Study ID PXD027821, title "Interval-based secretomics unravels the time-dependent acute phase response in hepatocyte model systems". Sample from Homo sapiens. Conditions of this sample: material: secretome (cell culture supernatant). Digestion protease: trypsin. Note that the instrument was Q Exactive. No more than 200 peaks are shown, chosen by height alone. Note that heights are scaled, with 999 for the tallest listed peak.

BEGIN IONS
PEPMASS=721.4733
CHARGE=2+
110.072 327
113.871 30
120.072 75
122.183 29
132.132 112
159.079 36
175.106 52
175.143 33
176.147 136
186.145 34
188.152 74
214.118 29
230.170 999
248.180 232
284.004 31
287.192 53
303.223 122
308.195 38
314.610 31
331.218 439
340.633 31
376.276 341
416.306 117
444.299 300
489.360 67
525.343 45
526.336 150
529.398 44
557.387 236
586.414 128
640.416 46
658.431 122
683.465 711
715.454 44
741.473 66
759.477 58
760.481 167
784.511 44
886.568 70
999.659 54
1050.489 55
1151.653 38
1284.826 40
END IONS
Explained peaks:
376.276	y1
489.360	y2
586.414	y3
683.465	y4
784.511	y5
331.218	b1
444.299	b2
557.387	b3
658.431	b4
759.477	b5
640.416	b4-H2O
741.473	b5-H2O
303.223	a1
416.306	a2
529.398	a3
308.195	internal PPL
230.170	intact tag
Assignment: [TMT6plex]-TIITTPPLK[TMT6plex] (confidence 0.99)
Modified residues: a TMT 6/10/11-plex tag on the N-terminus and a TMT 6/10/11-plex tag on K9
Monoisotopic mass: 1440.9321 Da
Error: -0.1 ppm
Matched intensity: 66%
Backbone bonds with an ion: 8 of 8
Taxon: Homo sapiens